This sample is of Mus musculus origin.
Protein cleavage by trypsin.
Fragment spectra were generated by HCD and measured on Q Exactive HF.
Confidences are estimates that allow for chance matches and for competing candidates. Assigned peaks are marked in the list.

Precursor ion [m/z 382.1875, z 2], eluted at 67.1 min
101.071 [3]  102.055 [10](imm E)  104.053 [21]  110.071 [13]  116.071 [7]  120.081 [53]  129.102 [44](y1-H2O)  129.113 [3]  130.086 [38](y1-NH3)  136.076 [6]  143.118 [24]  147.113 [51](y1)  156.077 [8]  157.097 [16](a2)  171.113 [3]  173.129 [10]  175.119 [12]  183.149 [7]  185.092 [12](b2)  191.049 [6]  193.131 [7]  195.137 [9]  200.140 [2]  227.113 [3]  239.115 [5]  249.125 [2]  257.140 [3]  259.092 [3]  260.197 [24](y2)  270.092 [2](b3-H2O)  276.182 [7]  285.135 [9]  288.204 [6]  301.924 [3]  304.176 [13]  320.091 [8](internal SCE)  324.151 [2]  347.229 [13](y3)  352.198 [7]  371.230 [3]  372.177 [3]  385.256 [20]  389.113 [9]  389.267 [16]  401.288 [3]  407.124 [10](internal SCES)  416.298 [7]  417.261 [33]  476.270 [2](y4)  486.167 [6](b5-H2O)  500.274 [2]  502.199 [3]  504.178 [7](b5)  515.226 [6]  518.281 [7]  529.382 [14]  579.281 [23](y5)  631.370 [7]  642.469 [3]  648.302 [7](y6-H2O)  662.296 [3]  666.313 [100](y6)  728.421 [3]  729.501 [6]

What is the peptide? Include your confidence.
PSCESLK
Assignment confidence: 0.99

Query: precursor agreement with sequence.
With a calculated m/z of 382.1864, the error comes to +3.0 ppm.